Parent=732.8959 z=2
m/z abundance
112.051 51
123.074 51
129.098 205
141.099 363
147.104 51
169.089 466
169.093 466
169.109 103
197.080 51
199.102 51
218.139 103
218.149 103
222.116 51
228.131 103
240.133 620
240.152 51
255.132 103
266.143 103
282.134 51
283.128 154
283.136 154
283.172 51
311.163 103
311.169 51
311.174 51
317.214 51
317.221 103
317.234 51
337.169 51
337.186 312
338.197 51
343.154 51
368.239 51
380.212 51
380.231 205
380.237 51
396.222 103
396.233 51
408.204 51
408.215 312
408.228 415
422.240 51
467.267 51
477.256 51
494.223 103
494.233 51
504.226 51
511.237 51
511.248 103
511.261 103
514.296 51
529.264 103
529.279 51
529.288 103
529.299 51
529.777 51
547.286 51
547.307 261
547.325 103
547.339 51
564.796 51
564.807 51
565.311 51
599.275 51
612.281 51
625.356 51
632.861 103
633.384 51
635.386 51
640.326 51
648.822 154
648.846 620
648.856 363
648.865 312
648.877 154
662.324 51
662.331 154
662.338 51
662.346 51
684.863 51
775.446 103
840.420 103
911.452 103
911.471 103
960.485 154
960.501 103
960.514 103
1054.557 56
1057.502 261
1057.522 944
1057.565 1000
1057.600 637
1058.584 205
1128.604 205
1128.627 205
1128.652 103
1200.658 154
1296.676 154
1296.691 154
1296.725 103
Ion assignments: y2 +AK 218.149; y3 +V 317.221; y5 +TE 547.307; y6 +D 662.338; y9 +ANL 960.501; y10 +P 1057.565; y10++ 529.279; y11 +A 1128.604; y11++ 564.796; y13 +PA 1296.676; y13++ 648.846; b4 337.186; b5 +A 408.228; y5-H2O 529.299; y13-NH3++ 640.326; a5 380.231; int(APA) 240.133; int(APAA) 311.174; int(PANL) 396.222; int(PANLD) 511.248; y10++ isotope 529.777
Peptide candidates:
1. PAPAAPANLDTEVAK	very strong
Chemical formula: C64H105N17O22 | Error: +10.4 ppm | Backbone bonds with an ion: 8 of 14 | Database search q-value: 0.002 | Protein: PB1 domain-containing protein (CHLRE_10g430501v5, A0A2K3D9U2) | Measured neutral mass: 1463.777 Da | Order not shown by the fragments: P1-A2, P3-A4, A7-L9, T11-E12, A14-K15

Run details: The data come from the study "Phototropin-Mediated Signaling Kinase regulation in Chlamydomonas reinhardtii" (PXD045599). The sample analysed here came from Chlamydomonas reinhardtii. Peptides were produced with trypsin as the protease. The instrument was TripleTOF 5600.